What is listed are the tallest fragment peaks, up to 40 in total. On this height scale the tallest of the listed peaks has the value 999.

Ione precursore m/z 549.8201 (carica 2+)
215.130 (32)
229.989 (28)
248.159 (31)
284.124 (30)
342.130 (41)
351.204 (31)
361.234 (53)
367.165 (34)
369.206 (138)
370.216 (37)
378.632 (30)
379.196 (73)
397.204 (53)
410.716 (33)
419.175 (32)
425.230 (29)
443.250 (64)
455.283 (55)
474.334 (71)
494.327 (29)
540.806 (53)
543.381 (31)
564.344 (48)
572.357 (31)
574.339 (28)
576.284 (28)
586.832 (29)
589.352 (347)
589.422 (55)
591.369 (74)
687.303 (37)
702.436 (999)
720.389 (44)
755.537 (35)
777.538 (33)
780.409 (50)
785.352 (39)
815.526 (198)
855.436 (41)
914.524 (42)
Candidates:
  EGPLKVAQTR - high
Theoretical neutral mass: 1097.6193 Da; Backbone bonds with an ion: 3 of 9; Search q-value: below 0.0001; Organism: Homo sapiens; Order not fixed by the main ion series: E1-P3, V6-R10
Fragment ions:
574.339 → y5
702.436 → y6 +K
815.526 → y7 +L
284.124 → b3 +EGP
397.204 → b4 +L
379.196 → b4-H2O
540.806 → parent-H2O++

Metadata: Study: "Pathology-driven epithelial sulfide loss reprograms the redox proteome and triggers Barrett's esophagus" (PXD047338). Organism(s): Homo sapiens. Experimental condition: material: esophageal biopsy. Proteins were subjected to digestion with trypsin. Run on timsTOF Pro 2.